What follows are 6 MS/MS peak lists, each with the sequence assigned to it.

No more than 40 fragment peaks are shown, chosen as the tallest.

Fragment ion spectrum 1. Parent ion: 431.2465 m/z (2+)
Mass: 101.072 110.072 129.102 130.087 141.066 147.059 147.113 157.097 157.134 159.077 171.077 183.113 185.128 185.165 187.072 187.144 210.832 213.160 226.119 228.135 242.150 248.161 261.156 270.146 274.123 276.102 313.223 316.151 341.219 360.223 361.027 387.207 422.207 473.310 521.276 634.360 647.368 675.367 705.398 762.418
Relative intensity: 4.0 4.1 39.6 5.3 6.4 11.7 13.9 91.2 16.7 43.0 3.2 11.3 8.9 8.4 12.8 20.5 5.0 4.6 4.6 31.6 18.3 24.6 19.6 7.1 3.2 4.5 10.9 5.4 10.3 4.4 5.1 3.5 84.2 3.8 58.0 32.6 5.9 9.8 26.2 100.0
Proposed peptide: VGALVC[+71.0371]TK, probability 90%
Interpreted peaks: 147.113 y1, 248.161 y2, 422.207 y3, 521.276 y4, 634.360 y5, 705.398 y6, 762.418 y7, 157.097 b2, 228.135 b3, 341.219 b4, 130.087 y1-NH3, 129.102 a2, 313.223 a4, 157.134 internal AL-CO, 185.128 internal AL, 185.165 internal LV-CO, 213.160 internal LV, 242.150 internal GAL, 274.123 internal VC[+71.0371], 276.102 internal C[+71.0371]T, 387.207 internal LVC[+71.0371]

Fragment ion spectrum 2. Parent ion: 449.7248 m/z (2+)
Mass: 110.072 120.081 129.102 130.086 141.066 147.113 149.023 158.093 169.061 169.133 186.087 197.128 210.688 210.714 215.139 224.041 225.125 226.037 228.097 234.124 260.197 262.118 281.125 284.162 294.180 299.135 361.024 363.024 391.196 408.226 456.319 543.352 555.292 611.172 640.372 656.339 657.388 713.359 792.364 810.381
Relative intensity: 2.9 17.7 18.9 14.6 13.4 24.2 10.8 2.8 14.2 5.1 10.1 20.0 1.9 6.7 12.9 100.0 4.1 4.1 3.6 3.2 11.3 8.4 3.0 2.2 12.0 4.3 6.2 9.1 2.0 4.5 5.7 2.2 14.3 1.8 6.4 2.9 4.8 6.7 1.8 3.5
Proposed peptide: ANGTFNFK, probability 99%
Interpreted peaks: 147.113 y1, 294.180 y2, 408.226 y3, 555.292 y4, 656.339 y5, 713.359 y6, 186.087 b2, 129.102 y1-H2O, 130.086 y1-NH3, 391.196 y3-NH3, 810.381 y7-NH3, 169.061 b2-NH3, 158.093 a2, 120.081 imm F

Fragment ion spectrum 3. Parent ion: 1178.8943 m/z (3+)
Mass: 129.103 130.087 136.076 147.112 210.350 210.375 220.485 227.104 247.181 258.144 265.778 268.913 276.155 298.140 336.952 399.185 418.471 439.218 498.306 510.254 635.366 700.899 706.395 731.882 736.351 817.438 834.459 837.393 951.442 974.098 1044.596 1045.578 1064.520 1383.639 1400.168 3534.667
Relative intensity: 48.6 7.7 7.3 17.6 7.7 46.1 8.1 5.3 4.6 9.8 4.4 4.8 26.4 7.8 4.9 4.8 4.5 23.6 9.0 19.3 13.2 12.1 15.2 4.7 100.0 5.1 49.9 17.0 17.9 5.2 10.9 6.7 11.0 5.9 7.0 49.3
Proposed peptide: KLGGAAHAQPIKLDYC[+71.0371]SNC[+71.0371]NDELNTPEAYEK, probability 90%
Interpreted peaks: 147.112 y1, 276.155 y2, 439.218 y3, 510.254 y4, 736.351 y6, 837.393 y7, 951.442 y8, 1064.520 y9, 498.306 b6, 635.366 b7, 706.395 b8, 834.459 b9, 1044.596 b11, 700.899 b14++, 1400.168 b25++, 129.103 y1-H2O, 130.087 y1-NH3, 258.144 y2-H2O, 817.438 b9-NH3, 3534.667 precursor, 227.104 internal PE, 298.140 internal PEA, 399.185 internal TPEA, 136.076 imm Y

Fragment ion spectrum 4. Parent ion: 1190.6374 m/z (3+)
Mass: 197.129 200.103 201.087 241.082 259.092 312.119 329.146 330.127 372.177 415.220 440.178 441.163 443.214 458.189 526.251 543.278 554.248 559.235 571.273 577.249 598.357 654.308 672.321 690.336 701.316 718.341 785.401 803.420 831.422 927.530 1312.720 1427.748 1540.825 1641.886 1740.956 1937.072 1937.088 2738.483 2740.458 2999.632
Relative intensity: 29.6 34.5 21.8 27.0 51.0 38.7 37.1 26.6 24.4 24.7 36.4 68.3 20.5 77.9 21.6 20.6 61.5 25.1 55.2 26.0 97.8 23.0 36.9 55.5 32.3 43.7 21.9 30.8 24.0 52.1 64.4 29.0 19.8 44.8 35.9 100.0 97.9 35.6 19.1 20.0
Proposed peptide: QAEEIFISSTTAEIIPVVTLDGQSIGSGKPGPVTK, probability 90%
Interpreted peaks: 598.357 y6, 927.530 y10, 1312.720 y14, 1427.748 y15, 1540.825 y16, 1641.886 y17, 1740.956 y18, 1937.072 y20, 2999.632 y30, 200.103 b2, 329.146 b3, 458.189 b4, 571.273 b5, 718.341 b6, 831.422 b7, 312.119 b3-NH3, 440.178 b4-H2O, 441.163 b4-NH3, 554.248 b5-NH3, 701.316 b6-NH3, 543.278 a5, 197.129 internal PV, 201.087 internal AE, 241.082 internal EE-H2O, 259.092 internal EE, 330.127 internal AEE, 372.177 internal EEI, 415.220 internal TAEI, 443.214 internal AEEI

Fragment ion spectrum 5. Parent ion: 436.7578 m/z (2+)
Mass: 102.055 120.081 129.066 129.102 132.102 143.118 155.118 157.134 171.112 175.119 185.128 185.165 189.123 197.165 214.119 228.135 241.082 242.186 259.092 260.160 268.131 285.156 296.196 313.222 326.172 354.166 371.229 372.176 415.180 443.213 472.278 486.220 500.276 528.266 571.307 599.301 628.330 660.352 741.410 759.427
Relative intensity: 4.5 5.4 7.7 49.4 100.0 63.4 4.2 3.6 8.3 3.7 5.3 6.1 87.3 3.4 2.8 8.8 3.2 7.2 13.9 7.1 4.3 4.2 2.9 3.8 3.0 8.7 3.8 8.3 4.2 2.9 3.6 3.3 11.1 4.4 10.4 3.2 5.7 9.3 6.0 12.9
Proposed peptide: IKEEIAGL, probability 99%
Interpreted peaks: 132.102 y1, 189.123 y2, 260.160 y3, 759.427 y7, 242.186 b2, 371.229 b3, 500.276 b4, 741.410 b7, 171.112 y2-H2O, 472.278 a4, 129.066 internal AG, 157.134 internal IA-CO, 185.128 internal IA, 241.082 internal EE-H2O, 259.092 internal EE, 354.166 internal EEI-H2O, 372.176 internal EEI, 443.213 internal EEIA, 102.055 imm E

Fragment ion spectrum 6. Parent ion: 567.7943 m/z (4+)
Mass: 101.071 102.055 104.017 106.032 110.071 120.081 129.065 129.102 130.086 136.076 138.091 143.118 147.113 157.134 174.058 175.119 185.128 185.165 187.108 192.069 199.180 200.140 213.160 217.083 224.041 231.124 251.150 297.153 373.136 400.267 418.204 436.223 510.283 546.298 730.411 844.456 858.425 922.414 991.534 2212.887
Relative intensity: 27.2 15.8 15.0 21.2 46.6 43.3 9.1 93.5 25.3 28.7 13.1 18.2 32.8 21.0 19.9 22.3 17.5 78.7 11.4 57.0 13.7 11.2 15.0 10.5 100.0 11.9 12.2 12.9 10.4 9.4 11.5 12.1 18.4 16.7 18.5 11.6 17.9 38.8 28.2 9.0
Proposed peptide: MKHLPAQDEQVFNAIKNER, probability 90%
Interpreted peaks: 175.119 y1, 418.204 y3, 546.298 y4, 730.411 y6, 844.456 y7, 991.534 y8, 510.283 b4, 297.153 internal PAQ, 373.136 internal QDE, 101.071 imm Q, 102.055 imm E, 110.071 imm H, 120.081 imm F

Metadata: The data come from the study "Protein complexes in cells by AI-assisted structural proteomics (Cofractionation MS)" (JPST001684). Organism: Bacillus subtilis subsp. subtilis str. 168. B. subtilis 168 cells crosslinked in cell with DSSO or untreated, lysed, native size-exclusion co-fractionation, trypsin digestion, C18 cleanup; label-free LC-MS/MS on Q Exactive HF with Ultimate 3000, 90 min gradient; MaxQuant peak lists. The sample was digested using trypsin.